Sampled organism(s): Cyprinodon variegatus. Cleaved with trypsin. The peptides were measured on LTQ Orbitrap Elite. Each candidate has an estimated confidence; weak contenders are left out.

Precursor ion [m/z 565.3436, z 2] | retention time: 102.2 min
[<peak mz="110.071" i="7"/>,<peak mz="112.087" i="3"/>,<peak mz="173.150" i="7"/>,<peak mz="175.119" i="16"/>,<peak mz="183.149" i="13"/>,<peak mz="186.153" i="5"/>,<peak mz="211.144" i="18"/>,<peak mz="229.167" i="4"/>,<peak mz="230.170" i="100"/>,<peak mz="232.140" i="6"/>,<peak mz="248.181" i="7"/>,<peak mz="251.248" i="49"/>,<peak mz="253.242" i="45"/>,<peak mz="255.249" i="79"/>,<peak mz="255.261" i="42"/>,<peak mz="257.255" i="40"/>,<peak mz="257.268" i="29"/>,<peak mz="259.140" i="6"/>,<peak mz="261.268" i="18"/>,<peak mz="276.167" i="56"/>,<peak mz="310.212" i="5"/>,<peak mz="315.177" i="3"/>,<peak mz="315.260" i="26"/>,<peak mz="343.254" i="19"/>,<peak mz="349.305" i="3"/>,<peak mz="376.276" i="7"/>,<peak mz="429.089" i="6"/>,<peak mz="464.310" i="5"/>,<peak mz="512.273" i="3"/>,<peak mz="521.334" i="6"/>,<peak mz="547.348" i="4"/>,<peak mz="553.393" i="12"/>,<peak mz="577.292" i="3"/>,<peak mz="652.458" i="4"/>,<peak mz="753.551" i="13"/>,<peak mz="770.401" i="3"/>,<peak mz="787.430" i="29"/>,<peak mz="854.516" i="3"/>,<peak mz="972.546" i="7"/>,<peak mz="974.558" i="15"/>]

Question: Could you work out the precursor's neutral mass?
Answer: Multiplying (m/z − 1.00728) by 2 gives a neutral mass of 1128.673 Da.

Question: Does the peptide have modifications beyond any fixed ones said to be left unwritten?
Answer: Yes, modified as follows: a TMT 6/10/11-plex tag on the N-terminus.

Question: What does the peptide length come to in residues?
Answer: The peptide has 8 residues.

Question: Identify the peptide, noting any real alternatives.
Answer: [TMT6plex]-IPLVSDTR
Assignment confidence: confident, 99%
Next best: none in contention

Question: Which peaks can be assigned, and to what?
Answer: 230.170 cleaved tag, 276.167 y2, 787.430 y7, 315.260 a1, 343.254 b1, 175.119 y1, 553.393 b3, 259.140 y2-NH3, 310.212 internal-PLV, 652.458 b4, 577.292 y5, 770.401 y7-NH3, 512.273 internal-PLVSD, 854.516 b6, 112.087 immonium R-NH3

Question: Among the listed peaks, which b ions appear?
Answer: b1, b3, b4 and b6.

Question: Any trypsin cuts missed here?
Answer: None present.

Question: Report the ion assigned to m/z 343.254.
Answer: m/z 343.254 corresponds to b1, i.e. the first residue (I), charge 1+.